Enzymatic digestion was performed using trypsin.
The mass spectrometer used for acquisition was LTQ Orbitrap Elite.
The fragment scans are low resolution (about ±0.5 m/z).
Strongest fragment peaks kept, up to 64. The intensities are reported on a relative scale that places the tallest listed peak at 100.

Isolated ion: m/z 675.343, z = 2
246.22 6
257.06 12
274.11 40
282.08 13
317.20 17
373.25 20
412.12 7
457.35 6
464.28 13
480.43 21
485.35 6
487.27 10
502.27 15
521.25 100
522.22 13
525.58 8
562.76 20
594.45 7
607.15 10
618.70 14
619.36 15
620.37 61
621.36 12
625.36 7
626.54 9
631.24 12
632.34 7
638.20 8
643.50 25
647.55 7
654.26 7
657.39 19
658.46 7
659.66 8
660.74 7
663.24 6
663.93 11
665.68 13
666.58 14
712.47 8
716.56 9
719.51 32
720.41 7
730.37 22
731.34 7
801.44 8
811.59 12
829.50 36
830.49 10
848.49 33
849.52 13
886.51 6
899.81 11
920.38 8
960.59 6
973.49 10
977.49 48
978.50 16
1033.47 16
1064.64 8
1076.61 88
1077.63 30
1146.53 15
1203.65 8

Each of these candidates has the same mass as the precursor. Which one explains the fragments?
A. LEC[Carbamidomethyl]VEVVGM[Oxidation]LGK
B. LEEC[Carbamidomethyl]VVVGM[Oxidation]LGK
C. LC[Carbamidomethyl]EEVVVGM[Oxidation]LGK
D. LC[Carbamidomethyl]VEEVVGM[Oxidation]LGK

D, sequence LC[Carbamidomethyl]VEEVVGM[Oxidation]LGK. Matched b and y ions stand at 15 for A, 14 for B, 15 for C and 19 for D.

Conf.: 99%
Peaks accounted for: 521.25: y5, 1076.61: y10, 620.37: y6, 977.49: y9, 274.11: b2, 829.50: b7, 848.49: y8, 719.51: y7, 1077.63: y10 13C, 730.37: b6, 480.43: y9-18^2, 373.25: b3, 317.20: y3, 1033.47: b9, 978.50: y9 13C, 502.27: b4, 1146.53: b10, 666.58: precursor-18^2, 464.28: y4, 522.22: y5 13C, 849.52: y8 13C, 621.36: y6 13C, 631.24: b5, 801.44: a7, 1203.65: b11, 720.41: y7 13C, 731.34: b6 13C, 960.59: y9-17, 886.51: b8, 246.22: a2